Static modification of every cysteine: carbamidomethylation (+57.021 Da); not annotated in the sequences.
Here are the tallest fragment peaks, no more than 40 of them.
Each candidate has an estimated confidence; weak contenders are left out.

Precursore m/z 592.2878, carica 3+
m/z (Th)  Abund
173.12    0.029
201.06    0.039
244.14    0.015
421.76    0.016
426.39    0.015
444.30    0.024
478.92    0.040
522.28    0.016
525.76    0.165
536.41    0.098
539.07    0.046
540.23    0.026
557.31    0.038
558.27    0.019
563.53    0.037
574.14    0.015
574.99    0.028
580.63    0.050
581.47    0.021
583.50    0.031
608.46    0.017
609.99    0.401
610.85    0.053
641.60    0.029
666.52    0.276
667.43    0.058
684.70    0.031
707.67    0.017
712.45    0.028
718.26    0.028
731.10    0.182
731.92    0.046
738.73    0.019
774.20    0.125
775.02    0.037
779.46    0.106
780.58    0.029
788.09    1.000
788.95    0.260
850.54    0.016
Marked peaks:
  478.92 y8++
  536.41 y9++ +D
  609.99 y10++ +F
  666.52 y11++ +L
  731.10 y12++ +E
  788.09 y13++ +N
  525.76 y13+++
  201.06 b2 +SL
  444.30 b4 +NE
  557.31 b5 +L
  558.27 b5 isotope
Interpretation: SLNELFDNWSHSGLR
Confidence in the match: high
Close rivals: none in contention
Modifications: none | Molecular formula: C78H115N23O25 | Monoisotopic mass: 1773.8434 Da | Share of listed intensity explained: 65% | Cleavages seen: 6 of 14 | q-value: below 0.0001 | Observed mass: 1773.842 Da

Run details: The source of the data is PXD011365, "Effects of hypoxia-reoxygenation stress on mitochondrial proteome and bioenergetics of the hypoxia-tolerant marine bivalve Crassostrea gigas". Sample source (organism): Magallana gigas. Experimental condition: material: gill mitochondria; extract: phosphoprotein-enriched mitochondrial proteins. The protein sample was treated with trypsin for digestion. Fragment masses are of low resolution, good to about 0.5 m/z.